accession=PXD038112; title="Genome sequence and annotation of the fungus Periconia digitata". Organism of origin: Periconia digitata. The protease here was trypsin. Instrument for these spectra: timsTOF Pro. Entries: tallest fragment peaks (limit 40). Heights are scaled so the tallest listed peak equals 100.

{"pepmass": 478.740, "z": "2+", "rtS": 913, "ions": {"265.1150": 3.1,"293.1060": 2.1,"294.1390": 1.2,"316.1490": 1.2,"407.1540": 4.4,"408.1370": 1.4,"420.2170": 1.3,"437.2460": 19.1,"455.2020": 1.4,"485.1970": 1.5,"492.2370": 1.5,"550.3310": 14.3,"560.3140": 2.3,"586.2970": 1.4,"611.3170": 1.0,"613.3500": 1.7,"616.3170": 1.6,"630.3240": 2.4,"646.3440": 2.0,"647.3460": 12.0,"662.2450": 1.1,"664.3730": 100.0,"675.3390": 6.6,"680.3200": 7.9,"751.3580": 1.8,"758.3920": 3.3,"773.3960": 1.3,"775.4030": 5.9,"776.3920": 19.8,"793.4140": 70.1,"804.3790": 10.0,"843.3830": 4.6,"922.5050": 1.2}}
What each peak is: 437.2460: y3, 550.3310: y4, 664.3730: y5, 793.4140: y6, 407.1540: b3, 420.2170: y3-NH3, 647.3460: y5-NH3, 775.4030: y6-H2O, 776.3920: y6-NH3, 265.1150: a2
Best candidate: YENIYVR 0.99
Molecular formula: C44H65N11O13
Calculated mass: 955.4763 Da
Share of listed intensity explained: 80%
Cleavages seen: 4 of 6
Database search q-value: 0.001
From protein: Dipeptidyl-peptidase V (PDIGIT_LOCUS14512, A0A9W4XWS1)
Location: 173-179
Species: Periconia digitata
Measured neutral mass: 955.465 Da
Peptide ends: one end was not made by the enzyme